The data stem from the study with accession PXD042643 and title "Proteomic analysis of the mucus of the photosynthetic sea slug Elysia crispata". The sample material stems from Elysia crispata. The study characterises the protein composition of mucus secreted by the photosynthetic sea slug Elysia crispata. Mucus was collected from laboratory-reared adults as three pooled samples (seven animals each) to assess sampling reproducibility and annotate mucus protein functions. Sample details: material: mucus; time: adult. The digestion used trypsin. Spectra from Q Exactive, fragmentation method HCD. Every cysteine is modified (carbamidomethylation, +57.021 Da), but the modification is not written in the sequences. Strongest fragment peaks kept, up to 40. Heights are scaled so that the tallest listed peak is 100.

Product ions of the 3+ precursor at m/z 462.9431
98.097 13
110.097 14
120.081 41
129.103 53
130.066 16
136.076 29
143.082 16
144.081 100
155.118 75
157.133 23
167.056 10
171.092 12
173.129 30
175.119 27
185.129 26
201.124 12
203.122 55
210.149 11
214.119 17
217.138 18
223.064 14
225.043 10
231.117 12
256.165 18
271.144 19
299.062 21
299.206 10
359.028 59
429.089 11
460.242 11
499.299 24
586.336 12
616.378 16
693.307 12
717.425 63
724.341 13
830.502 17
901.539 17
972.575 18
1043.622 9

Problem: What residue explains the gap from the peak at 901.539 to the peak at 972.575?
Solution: Gap: 71.036 | Match: alanine (A) | Residue mass: 71.037

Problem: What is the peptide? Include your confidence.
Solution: VMIAAAITALKER (99%)

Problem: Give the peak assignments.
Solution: y1 175.119; a2 203.122; int(AAA) 214.119; b2 231.117; int(IAA) 256.165; y5 616.378; y6 717.425; y7 830.502; y8 901.539; y9 972.575; y10 1043.622

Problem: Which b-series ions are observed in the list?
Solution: b2.

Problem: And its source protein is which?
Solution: H15 domain-containing protein (RRG08_015668, A0AAE0Y1J0), residues 35 to 47 (not unique: other genes encoding it, 1).